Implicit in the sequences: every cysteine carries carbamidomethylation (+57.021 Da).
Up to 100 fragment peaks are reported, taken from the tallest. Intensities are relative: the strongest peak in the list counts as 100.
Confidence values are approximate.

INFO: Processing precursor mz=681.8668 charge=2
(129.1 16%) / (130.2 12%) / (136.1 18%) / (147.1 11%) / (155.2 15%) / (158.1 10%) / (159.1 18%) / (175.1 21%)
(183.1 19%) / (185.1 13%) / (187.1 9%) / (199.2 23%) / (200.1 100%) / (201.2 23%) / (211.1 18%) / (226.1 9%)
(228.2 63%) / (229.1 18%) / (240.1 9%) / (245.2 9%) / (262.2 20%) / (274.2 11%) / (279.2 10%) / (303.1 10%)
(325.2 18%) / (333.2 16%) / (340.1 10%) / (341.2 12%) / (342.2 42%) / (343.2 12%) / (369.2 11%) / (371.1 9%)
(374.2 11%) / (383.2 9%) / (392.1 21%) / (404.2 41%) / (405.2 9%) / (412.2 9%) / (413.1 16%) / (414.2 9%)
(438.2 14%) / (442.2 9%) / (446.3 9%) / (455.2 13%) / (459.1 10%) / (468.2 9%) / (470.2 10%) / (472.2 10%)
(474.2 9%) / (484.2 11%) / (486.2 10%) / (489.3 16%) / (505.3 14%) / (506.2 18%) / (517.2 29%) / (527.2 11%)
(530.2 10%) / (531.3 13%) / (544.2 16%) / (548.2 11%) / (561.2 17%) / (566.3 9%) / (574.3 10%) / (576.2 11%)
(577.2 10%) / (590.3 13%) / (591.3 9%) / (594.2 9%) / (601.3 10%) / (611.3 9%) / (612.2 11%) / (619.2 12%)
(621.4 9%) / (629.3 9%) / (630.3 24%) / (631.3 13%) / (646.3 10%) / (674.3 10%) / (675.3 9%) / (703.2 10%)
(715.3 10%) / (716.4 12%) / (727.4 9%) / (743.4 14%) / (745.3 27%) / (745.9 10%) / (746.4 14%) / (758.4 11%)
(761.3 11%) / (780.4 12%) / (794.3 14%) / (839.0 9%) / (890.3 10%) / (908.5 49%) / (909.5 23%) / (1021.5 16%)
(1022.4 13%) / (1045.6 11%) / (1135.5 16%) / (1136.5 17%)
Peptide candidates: {"NLNIYDILAADK": 0.99}
Mods: none; Formula: C61H99N15O20; Monoisotopic mass: 1361.7191 Da; Error: -0.0 ppm; Matched intensity: 41%; Cleavages seen: 10 of 11; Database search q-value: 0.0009; Organism: Trichodesmium erythraeum; Neutral mass: 1361.719 Da
Assigned peaks: 136.1 = imm. Y, 147.1 = y1, 200.1 = a2, 211.1 = b2-NH3, 228.2 = b2, 262.2 = y2, 325.2 = b3-NH3, 333.2 = y3, 342.2 = b3, 404.2 = y4, 405.2 = y4 M+1, 438.2 = b4-NH3, 455.2 = b4, 517.2 = y5, 590.3 = a5, 601.3 = b5-NH3, 630.3 = y6, 715.3 = b6-H2O, 727.4 = y7-H2O, 745.3 = y7, 908.5 = y8, 909.5 = y8 M+1, 1021.5 = y9, 1022.4 = y9 M+1, 1135.5 = y10

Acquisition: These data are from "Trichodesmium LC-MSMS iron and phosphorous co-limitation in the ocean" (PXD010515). Biological source: Trichodesmium erythraeum IMS101. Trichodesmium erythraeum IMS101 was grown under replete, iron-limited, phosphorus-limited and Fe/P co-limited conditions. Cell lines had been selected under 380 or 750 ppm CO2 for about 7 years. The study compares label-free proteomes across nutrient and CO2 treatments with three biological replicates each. Sample conditions: strain: IMS101. The digestion used trypsin. Measurements were performed with Orbitrap Fusion as the instrument. Fragment m/z values are accurate only to about 0.5.